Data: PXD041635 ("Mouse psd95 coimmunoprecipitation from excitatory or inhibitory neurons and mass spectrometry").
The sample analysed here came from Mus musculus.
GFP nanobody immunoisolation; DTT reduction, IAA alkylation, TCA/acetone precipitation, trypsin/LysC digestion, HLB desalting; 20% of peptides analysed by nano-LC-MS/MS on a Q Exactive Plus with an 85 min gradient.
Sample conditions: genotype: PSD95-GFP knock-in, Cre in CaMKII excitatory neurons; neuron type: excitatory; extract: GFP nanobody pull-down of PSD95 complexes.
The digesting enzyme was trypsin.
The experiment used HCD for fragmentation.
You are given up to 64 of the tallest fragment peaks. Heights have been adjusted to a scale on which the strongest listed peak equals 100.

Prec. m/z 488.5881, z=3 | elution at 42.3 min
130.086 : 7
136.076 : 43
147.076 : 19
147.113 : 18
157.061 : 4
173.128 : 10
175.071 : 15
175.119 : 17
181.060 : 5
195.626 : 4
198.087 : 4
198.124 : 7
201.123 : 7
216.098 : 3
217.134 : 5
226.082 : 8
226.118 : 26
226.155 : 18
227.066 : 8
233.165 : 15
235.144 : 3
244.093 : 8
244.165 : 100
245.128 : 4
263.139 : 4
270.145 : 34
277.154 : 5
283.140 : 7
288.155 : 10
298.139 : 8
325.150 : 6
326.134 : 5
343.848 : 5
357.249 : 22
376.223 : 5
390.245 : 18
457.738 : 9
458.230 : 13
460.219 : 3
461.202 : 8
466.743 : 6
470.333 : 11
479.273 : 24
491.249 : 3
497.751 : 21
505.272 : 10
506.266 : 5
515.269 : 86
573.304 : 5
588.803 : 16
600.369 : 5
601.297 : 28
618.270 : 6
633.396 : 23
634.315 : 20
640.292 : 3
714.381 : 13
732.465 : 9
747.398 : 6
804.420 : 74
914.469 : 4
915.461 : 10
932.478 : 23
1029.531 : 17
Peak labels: 175.119 is y1 +R, 390.245 is y3 +SK, 195.626 is y3²⁺, 505.272 is y4 +D, 634.315 is y5 +E, 747.398 is y6 +L, 804.420 is y7 +G, 932.478 is y8 +Q, 466.743 is y8²⁺, 1029.531 is y9 +P, 515.269 is y9²⁺, 588.803 is y10²⁺ +F, 175.071 is b2 +SS, 288.155 is b3 +L, 914.469 is y8-H2O, 457.738 is y8-H2O²⁺, 458.230 is y8-NH3²⁺, 506.266 is y9-H2O²⁺, 157.061 is b2-H2O, 270.145 is b3-H2O, 147.076 is a2, 173.128 is internal-SL-CO, 198.124 is internal-PQ-CO, 201.123 is internal-SL, 217.134 is internal-FP-CO, 226.118 is internal-PQ, 245.128 is internal-FP, 283.140 is internal-PQG, 640.292 is internal-PQGLED
Interpretation: SSLFPQGLEDSKR
How sure: 99%
Other candidates: none in contention
Modified residues: none
Elemental formula: C63H102N18O22
Calculated monoisotopic mass: 1462.7416 Da
Intensity explained: 51%
Protein match: Glutamate receptor ionotropic, NMDA 2A (Grin2a, P35436)
Position in protein: 1341-1353
Species: Mus musculus
Precursor neutral mass: 1462.742 Da